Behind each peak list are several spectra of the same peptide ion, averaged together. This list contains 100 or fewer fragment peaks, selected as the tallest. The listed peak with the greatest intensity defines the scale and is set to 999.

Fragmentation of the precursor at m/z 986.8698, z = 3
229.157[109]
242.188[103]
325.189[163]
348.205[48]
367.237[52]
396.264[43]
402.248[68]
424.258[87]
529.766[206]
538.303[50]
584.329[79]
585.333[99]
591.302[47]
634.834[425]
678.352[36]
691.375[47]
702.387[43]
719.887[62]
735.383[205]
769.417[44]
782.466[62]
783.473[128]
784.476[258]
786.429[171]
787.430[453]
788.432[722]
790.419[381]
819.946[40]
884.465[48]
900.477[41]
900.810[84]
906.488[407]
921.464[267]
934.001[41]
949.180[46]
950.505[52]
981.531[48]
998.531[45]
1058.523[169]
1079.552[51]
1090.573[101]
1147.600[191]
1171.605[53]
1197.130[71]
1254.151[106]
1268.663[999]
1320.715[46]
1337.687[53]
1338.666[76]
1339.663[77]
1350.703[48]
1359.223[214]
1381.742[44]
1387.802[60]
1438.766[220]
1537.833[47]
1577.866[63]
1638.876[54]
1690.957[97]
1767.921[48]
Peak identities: y4 = 402.248; y7 = 735.383; y8 = 921.464; y9 = 1058.523; y9++ = 529.766; y10 = 1171.605; y11 = 1268.663; y11++ = 634.834; y12 = 1381.742; y12++ = 691.375; y13 = 1438.766; y13++ = 719.887; y14 = 1537.833; y14++ = 769.417; y15 = 1638.876; y15++ = 819.946; y16 = 1767.921; y16++ = 884.465; y17++ = 934.001; y20++ = 1090.573; y21++ = 1147.600; y22++ = 1197.130; y23++ = 1254.151; y25++ = 1359.223; y25+++ = 906.488; y26+++ = 949.180; b2 = 242.188; b15 = 1577.866; b16 = 1690.957; y25-NH3++ = 1350.703; b10-NH3++ = 538.303; b13-H2O++ = 702.387; internal PLN = 325.189; internal PIH = 348.205; internal VGIP = 367.237; internal PLNV = 424.258; internal PIHWG = 591.302
Peptide matches:
- LKPLNVNGQQVETVGIPIHWGFEGVAR - 0.99
Explained intensity: 61%
Backbone bonds with an ion: 18 of 26

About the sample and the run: The sample comes from Escherichia coli. Fragmentation used: HCD.